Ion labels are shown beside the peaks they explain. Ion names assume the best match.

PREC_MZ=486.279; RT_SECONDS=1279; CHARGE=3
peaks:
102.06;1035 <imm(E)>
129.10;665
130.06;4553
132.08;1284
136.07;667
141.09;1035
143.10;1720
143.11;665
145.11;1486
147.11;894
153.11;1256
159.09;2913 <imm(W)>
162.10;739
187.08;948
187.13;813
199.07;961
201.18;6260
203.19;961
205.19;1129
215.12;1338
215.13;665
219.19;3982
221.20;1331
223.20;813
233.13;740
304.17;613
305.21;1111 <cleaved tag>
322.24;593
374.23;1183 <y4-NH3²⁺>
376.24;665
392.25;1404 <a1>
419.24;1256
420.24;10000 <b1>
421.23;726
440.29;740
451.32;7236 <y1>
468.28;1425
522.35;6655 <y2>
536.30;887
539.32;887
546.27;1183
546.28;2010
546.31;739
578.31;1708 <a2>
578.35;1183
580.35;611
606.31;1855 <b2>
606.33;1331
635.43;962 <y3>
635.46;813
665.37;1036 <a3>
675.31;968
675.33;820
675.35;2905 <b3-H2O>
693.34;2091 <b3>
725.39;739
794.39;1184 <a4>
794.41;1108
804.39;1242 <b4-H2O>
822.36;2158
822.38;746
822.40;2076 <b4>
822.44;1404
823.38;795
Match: (itraq8)-DWSEIAK(itraq8)
P(correct): 99%
PTMs: an iTRAQ 8-plex tag on the N-terminus and an iTRAQ 8-plex tag on K7; Chemical formula: C52[13C]14H105N15[15N]2O19; Explained intensity: 44%; Backbone bonds with an ion: 6 of 6; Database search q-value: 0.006; Protein's organism: Thermococcus eurythermalis; Measured neutral mass: 1455.815 Da; Order not fixed by the main ion series: none

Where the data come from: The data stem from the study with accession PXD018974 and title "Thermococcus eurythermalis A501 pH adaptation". The analysed material came from Thermococcus eurythermalis. The digest was prepared with trypsin. Acquisition instrument: TripleTOF 5600.